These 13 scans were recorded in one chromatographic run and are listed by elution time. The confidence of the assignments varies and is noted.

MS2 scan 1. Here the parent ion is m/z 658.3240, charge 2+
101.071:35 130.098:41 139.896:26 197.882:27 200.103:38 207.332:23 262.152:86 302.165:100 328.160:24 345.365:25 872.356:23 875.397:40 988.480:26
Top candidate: AQQLQNQQDSR
Conf.: probable, 85%
Alternative assignments: another sequence or form [outside chance, 15%]
Modified residues: none; Molecular formula: C51H86N20O21; Monoisotopic mass: 1314.6276 Da; Precursor mass error: +4.4 ppm; Share of listed intensity explained: 48%; Order not fixed by the main ion series: A1-Q2, Q5-D9, S10-R11
Explained peaks:
101.07  Q immonium
200.10  b2+
262.15  y2+
328.16  b3+
875.40  y7+
988.48  y8+

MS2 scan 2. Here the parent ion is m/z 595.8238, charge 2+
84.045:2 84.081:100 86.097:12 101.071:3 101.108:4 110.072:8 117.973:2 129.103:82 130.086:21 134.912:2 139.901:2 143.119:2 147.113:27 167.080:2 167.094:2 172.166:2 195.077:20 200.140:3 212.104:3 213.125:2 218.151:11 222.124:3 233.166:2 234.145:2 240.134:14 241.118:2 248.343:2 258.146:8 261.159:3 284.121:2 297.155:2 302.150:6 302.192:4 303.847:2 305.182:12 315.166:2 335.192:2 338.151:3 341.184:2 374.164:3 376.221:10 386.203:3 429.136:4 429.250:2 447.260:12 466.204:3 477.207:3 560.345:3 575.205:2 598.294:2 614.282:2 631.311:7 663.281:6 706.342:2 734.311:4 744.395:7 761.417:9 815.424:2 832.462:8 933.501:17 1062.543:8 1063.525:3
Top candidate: KETASNIAASAK
Conf.: secure, 99%
Modified residues: none; Molecular formula: C49H87N15O19; Monoisotopic mass: 1189.6303 Da; Precursor mass error: +2.3 ppm; Share of listed intensity explained: 78%; Protein: Late embryogenesis abundant protein 46 (LEA46, Q9FG31); Organism: Arabidopsis thaliana; Order not fixed by the main ion series: S5-N6
Explained peaks:
84.05  E-H2O immonium
84.08  K-NH3 immonium
86.10  L/I immonium
101.11  a1+
129.10  y1-H2O+
130.09  y1-NH3+
147.11  y1+
200.14  y2-H2O+
218.15  y2+
240.13  b2-H2O+
241.12  b2-NH3+
258.15  b2+
297.16  internal SNI-H2O
305.18  y3+
315.17  internal SNI
341.18  b3-H2O+
376.22  y4+
386.20  internal ASNI
429.25  y5-H2O+
447.26  y5+
560.35  y6+
614.28  b6-NH3+
631.31  b6+
744.40  b7+
761.42  y8+
815.42  b8+
832.46  y9+
933.50  y10+
1062.54  y11+

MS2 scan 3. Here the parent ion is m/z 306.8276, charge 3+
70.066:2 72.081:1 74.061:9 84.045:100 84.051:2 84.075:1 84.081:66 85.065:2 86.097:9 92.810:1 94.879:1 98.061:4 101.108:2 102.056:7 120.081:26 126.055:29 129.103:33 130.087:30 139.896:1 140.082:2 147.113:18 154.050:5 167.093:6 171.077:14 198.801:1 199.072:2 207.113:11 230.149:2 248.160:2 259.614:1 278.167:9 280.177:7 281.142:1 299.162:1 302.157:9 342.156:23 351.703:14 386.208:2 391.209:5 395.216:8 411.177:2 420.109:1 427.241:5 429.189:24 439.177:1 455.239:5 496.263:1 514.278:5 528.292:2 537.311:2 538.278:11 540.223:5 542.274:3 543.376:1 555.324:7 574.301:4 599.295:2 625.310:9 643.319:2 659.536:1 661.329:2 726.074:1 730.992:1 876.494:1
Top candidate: ESFH[+57.0215]ITK
Conf.: favoured, 75%
Alternative assignments: another sequence or form [outside chance, 25%]
Explained peaks:
74.06  y1++
84.05  E-H2O immonium
84.08  K-NH3 immonium
86.10  L/I immonium
101.11  K immonium
102.06  a1+
120.08  F immonium
129.10  y1-H2O+
130.09  y1-NH3+
147.11  y1+
199.07  b2-H2O+
230.15  y2-H2O+
248.16  y2+
278.17  y4++
351.70  y5++
386.21  y6-H2O++
395.22  y6++
411.18  internal SFH[+57.0215]-H2O
429.19  internal SFH[+57.0215]
455.24  internal FH[+57.0215]I
537.31  y4-H2O+
540.22  b4-H2O+
542.27  internal SFH[+57.0215]I
555.32  y4+

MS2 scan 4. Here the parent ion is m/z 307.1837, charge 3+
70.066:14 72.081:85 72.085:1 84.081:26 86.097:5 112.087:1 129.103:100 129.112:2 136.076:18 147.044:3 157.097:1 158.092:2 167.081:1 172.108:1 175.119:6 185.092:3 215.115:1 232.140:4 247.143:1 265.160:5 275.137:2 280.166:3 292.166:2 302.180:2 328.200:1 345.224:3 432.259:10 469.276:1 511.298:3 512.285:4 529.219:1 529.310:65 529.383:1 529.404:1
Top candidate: VYKPSLGR
Conf.: secure, 99%
Modified residues: none; Molecular formula: C42H70N12O11; Monoisotopic mass: 918.5287 Da; Precursor mass error: +0.6 ppm; Share of listed intensity explained: 69%; Order not fixed by the main ion series: V1-K3
Explained peaks:
70.07  P immonium
72.08  V immonium
84.08  K-NH3 immonium
86.10  L/I immonium
112.09  R-NH3 immonium
129.11  R immonium
136.08  Y immonium
157.10  internal PS-CO
158.09  y1-NH3+
167.08  internal PS-H2O
175.12  y1+
185.09  internal PS
215.12  y2-NH3+
232.14  y2+
265.16  y5++
292.17  internal YK
328.20  y3-NH3+
345.22  y3+
432.26  y4+
511.30  y5-H2O+
512.29  y5-NH3+
529.31  y5+

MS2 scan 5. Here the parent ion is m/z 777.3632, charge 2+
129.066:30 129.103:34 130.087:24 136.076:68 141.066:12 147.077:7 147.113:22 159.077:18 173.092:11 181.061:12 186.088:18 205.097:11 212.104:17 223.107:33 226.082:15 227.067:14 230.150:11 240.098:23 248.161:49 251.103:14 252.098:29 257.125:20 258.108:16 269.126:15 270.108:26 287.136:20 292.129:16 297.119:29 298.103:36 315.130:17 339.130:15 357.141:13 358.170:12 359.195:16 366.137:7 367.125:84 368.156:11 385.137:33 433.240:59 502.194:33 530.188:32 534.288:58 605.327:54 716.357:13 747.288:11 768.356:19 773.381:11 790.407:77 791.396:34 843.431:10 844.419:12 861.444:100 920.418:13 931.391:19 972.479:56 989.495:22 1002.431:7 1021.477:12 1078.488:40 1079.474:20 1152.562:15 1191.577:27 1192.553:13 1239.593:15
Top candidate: QN[+0.9840]ASYQAGQATGQTK
Conf.: secure, 98%
Modified residues: deamidation on N2; Molecular formula: C63H100N20O26; Monoisotopic mass: 1552.7118 Da; Precursor mass error: +0.1 ppm; Share of listed intensity explained: 69%; Order not fixed by the main ion series: Q1-A3, G8-Q9, G12-Q13
Explained peaks:
129.07  internal AG
129.10  y1-H2O+
130.09  y1-NH3+
136.08  Y immonium
141.07  internal AS-H2O
147.11  y1+
159.08  internal AS
173.09  internal AT
186.09  internal GQ
223.11  internal SY-CO
226.08  b2-H2O+
227.07  b2-NH3+
230.15  y2-H2O+
248.16  y2+
251.10  internal SY
257.13  internal QAG
287.14  a3+
292.13  internal YQ
297.12  b3-H2O+
298.10  b3-NH3+
315.13  b3+
358.17  internal GQAT
359.20  y3-NH3+
385.14  b4-NH3+
433.24  y4+
534.29  y5+
605.33  y6+
716.36  y7-NH3+
747.29  b7-NH3+
768.36  parent-H2O++
773.38  y8-NH3+
790.41  y8+
843.43  y9-H2O+
844.42  y9-NH3+
861.44  y9+
931.39  b9-H2O+
972.48  y10-NH3+
989.50  y10+
1002.43  b10-H2O+
1152.56  y11+
1239.59  y12+

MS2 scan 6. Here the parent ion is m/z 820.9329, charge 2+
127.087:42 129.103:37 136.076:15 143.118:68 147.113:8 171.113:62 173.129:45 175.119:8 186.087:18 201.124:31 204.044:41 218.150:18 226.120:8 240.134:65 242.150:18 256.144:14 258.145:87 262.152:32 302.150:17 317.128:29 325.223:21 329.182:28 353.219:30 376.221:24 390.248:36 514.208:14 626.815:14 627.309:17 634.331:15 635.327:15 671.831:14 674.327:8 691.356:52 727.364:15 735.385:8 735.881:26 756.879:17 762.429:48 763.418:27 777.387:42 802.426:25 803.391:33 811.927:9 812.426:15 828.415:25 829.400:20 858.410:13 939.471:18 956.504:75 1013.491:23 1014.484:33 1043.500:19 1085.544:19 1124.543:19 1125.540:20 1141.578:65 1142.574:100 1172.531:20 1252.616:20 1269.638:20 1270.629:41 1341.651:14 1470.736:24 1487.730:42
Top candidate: AVSLQGQ[+0.9840]HGPFQSRK
Conf.: favoured, 70%
Alternative assignments: AVSLQGQHGPFQSRK at M+1 [outside chance, 20%]; AVSLQ[+0.9840]GQHGPFQSRK [outside chance, 5%]
Explained peaks for the first candidate:
129.10  y1-H2O+
143.12  a2+
147.11  y1+
171.11  b2+
173.13  internal SL-CO
186.09  internal QG
201.12  internal SL
240.13  b3-H2O+
242.15  internal LQ
258.15  b3+
302.15  internal GPF
329.18  internal SLQ
353.22  b4-H2O+
390.25  y3+
626.82  y11-H2O++
627.31  y11-NH3++
727.36  y13-NH3++
735.88  y13++
762.43  y6+
802.43  y7-NH3+
811.93  parent-H2O++
812.43  parent-NH3++
939.47  y8-NH3+
956.50  y8+
1085.54  y9+
1124.54  y10-H2O+
1125.54  y10-NH3+
1142.57  y10+
1252.62  y11-H2O+
1270.63  y11+
1470.74  y13+

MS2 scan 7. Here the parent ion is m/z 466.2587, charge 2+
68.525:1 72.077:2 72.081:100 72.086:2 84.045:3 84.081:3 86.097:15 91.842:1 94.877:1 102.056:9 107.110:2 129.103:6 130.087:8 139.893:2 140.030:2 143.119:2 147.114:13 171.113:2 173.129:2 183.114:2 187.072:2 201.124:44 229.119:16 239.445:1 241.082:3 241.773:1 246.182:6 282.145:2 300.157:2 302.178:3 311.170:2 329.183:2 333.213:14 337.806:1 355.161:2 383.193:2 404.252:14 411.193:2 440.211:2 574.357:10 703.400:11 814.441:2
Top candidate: VEEGLASVK
Conf.: secure, 99%
Modified residues: none; Molecular formula: C40H70N10O15; Monoisotopic mass: 930.5022 Da; Precursor mass error: +0.7 ppm; Share of listed intensity explained: 87%; Order not fixed by the main ion series: V1-E2, G4-L5
Explained peaks:
72.08  V immonium
84.05  E-H2O immonium
84.08  K-NH3 immonium
86.10  L/I immonium
102.06  E immonium
129.10  y1-H2O+
130.09  y1-NH3+
143.12  internal GL-CO
147.11  y1+
171.11  internal GL
187.07  internal EG
201.12  a2+
229.12  b2+
246.18  y2+
282.15  internal EGL-H2O
300.16  internal EGL
329.18  internal GLAS
333.21  y3+
404.25  y4+
574.36  y6+
703.40  y7+

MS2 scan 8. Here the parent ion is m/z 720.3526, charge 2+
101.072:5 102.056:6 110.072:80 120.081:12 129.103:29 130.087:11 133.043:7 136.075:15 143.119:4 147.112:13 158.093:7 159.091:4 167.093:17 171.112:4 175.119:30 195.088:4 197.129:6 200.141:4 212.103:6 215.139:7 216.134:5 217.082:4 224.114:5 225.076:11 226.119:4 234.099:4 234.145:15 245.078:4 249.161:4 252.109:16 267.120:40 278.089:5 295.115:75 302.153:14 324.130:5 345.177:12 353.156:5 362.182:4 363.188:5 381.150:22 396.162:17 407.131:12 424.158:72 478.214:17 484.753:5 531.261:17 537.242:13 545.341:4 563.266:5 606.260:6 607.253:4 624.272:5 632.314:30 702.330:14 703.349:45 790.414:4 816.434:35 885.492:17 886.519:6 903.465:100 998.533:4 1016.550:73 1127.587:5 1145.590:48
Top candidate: [+43.0058]-GGHELSLATGNAGGR
Conf.: probable, 90%
Modified residues: carbamylation on the N-terminus; Molecular formula: C57H94N22O22; Monoisotopic mass: 1438.6913 Da; Precursor mass error: -0.5 ppm; Share of listed intensity explained: 68%; Protein: Superoxide dismutase [Cu-Zn] 1 (CSD1, P24704); Organism: Arabidopsis thaliana; Order not fixed by the main ion series: G1-H3, G10-G14
Explained peaks:
102.06  E immonium
110.07  H immonium
158.09  y1-NH3+
167.09  internal GH-CO
175.12  y1+
195.09  internal GH
267.12  a3+
295.12  b3+
324.13  internal GHE
396.16  a4+
424.16  b4+
531.26  y6+
537.24  b5+
606.26  b6-H2O+
624.27  b6+
632.31  y7+
703.35  y8+
816.43  y9+
903.47  y10+
998.53  y11-H2O+
1016.55  y11+
1127.59  y12-H2O+
1145.59  y12+

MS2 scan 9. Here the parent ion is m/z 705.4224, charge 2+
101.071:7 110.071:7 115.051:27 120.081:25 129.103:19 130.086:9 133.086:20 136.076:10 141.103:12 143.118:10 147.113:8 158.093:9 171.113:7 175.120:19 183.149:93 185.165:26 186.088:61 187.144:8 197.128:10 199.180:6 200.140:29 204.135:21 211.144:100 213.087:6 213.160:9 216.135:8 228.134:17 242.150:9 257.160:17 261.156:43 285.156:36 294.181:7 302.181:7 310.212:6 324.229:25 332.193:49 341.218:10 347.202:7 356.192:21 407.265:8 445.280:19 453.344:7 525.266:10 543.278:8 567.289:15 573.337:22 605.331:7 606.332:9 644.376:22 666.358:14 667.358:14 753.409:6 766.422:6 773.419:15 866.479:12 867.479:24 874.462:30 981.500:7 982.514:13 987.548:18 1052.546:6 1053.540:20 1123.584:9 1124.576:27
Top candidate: unidentified

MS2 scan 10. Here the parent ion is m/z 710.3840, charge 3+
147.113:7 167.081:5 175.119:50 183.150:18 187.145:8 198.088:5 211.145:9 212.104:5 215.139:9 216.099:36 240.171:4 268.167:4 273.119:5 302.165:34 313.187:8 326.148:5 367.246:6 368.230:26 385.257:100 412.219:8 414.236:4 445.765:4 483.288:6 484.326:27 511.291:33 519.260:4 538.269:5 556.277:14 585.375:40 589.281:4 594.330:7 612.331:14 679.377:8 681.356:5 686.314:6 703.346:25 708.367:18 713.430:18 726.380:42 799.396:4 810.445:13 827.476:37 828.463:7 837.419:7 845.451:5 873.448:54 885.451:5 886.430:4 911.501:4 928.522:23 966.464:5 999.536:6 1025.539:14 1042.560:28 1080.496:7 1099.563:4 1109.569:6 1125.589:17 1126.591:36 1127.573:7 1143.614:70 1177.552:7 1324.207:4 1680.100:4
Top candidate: [+57.0215]-IPSGVTNFITNTNQTVPLR
Conf.: favoured, 70%
Alternative assignments: another sequence or form [outside chance, 30%]
Explained peaks:
175.12  y1+
183.15  internal PL-CO
187.15  internal IT-CO
198.09  internal TN-H2O
211.15  internal PL
215.14  internal IT
216.10  internal TN
240.17  a2+
268.17  b2+
367.25  y3-H2O+
368.23  y3-NH3+
385.26  y3+
412.22  b4+
414.24  y7++
484.33  y4+
511.29  b5+
556.28  internal PSGVTN
585.38  y5+
594.33  b6-H2O+
612.33  b6+
708.37  b7-H2O+
713.43  y6+
726.38  b7+
810.45  y7-NH3+
827.48  y7+
845.45  a8+
873.45  b8+
911.50  y8-NH3+
928.52  y8+
1025.54  y9-NH3+
1042.56  y9+
1125.59  y10-H2O+
1126.59  y10-NH3+
1143.61  y10+

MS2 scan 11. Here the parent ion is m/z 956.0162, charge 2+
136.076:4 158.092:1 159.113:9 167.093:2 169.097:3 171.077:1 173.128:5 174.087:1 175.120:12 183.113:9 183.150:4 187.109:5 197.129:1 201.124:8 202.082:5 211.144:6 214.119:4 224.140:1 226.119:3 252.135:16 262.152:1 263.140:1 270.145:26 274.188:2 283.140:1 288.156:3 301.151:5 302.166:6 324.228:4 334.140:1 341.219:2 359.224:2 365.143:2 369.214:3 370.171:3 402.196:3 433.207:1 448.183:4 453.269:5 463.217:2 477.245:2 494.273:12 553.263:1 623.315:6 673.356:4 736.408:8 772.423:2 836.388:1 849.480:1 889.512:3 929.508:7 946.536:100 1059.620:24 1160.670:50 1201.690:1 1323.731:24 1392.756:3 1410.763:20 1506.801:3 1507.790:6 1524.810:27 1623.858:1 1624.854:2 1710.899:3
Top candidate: unknown

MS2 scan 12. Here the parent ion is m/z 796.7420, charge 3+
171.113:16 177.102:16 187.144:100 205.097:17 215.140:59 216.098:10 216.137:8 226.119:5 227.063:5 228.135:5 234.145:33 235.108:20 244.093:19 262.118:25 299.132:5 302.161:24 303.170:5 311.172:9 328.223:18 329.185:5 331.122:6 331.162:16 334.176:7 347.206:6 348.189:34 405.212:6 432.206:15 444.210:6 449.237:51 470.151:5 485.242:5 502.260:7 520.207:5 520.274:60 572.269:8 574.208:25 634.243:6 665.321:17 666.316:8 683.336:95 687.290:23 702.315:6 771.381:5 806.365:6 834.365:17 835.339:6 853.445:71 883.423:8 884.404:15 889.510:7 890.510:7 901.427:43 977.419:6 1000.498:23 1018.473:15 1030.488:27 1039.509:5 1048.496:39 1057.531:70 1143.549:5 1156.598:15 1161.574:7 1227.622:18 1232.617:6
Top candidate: TILSQDQDFIAVGFGIYATNSK
Conf.: secure, 99%
Modified residues: none; Molecular formula: C108H166N26O35; Monoisotopic mass: 2387.2009 Da; Precursor mass error: +1.4 ppm; Share of listed intensity explained: 83%; Order not fixed by the main ion series: T1-I2, S4-D8, G15-I16, S21-K22
Explained peaks:
171.11  internal AV
177.10  internal GF-CO
187.14  a2+
205.10  internal GF
215.14  b2+
216.10  internal SQ
216.14  y2-H2O+
228.14  internal AVG
234.15  y2+
235.11  internal YA
244.09  internal QD
262.12  internal GFG
311.17  internal LSQ-H2O
328.22  b3+
329.19  internal LSQ
331.12  internal SQD
331.16  y3-NH3+
334.18  internal GIY
348.19  y3+
405.21  internal GIYA
432.21  y4-NH3+
444.21  internal LSQD
449.24  y4+
502.26  y5-H2O+
520.27  y5+
665.32  y6-H2O+
666.32  y6-NH3+
683.34  y6+
853.45  y8+
883.42  b8-H2O+
884.40  b8-NH3+
901.43  b8+
1000.50  y9+
1030.49  b9-H2O+
1039.51  y10-H2O+
1048.50  b9+
1057.53  y10+
1156.60  y11+
1161.57  b10+
1227.62  y12+
1232.62  b11+

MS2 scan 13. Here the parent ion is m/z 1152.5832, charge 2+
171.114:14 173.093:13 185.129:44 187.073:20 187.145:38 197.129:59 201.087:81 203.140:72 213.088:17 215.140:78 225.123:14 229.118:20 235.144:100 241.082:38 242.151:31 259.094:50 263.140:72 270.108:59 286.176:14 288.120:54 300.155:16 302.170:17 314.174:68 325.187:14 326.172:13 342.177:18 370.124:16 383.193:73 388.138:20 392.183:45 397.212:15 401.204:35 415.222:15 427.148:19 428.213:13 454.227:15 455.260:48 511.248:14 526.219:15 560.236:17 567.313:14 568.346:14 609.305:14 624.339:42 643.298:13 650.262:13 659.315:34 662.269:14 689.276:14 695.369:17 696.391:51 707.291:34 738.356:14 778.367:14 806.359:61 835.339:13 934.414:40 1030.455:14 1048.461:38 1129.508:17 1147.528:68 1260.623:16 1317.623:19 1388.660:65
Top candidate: YVEEEGVGAGGVLGAIGETIAEIA
Conf.: secure, 99%
Modified residues: none; Molecular formula: C101H162N24O37; Monoisotopic mass: 2303.1533 Da; Precursor mass error: -0.6 ppm; Share of listed intensity explained: 52%; Order not fixed by the main ion series: Y1-V2, G8-A9, I16-E22, I23-A24
Explained peaks:
185.13  y2-H2O+
203.14  y2+
235.14  a2+
242.15  internal LGA
263.14  b2+
270.11  internal GET-H2O
286.18  internal TIA
288.12  internal GET
300.16  internal IGE
314.17  y3-H2O+
370.12  internal EEE-H2O
388.14  internal EEE
392.18  b3+
401.20  internal IGET
415.22  internal ETIA
650.26  b5+
689.28  b6-H2O+
707.29  b6+
778.37  a7+
806.36  b7+
934.41  b9+
1030.46  b11-H2O+
1048.46  b11+
1129.51  b12-H2O+
1147.53  b12+
1260.62  b13+
1317.62  b14+
1388.66  b15+

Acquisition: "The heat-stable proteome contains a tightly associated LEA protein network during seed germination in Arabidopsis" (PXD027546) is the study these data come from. The sample analysed here came from Arabidopsis thaliana. Conditions of this sample: strain: Col-0; genotype: wild type; extract: heat-stable protein fraction. Protease: trypsin. Setup: Q Exactive HF, HCD.